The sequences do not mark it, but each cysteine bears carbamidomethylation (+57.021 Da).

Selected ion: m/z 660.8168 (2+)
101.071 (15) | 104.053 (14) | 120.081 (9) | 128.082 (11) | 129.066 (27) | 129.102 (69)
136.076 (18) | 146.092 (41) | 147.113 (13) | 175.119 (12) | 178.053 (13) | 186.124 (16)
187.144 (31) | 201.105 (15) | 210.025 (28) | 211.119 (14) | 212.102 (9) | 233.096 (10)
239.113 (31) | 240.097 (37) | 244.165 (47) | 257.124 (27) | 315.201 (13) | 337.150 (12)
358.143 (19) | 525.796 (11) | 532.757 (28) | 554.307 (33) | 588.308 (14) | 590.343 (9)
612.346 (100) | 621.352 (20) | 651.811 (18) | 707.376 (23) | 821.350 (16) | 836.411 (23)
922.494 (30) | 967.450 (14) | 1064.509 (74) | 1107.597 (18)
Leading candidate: QQPMEGATYAPK
Confidence: 0.99
Formula: C57H89N15O19S | Matched intensity: 53% | Bond coverage: 7 of 11 | Species: Homo sapiens | Precursor neutral mass: 1319.619 Da
Annotated peaks:
* 147.113 = y1
* 244.165 = y2
* 315.201 = y3
* 707.376 = y7
* 836.411 = y8
* 967.450 = y9
* 1064.509 = y10
* 532.757 = y10^2+
* 257.124 = b2
* 129.102 = y1-H2O
* 239.113 = b2-H2O
* 240.097 = b2-NH3
* 337.150 = b3-NH3
* 101.071 = a1
* 651.811 = precursor-H2O^2+
* 129.066 = int GA
* 358.143 = int PME
* 104.053 = imm. M
* 136.076 = imm. Y

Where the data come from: The study covers Homo sapiens and Mus musculus. Cleaved with trypsin. What were the spectra measured on? Q Exactive.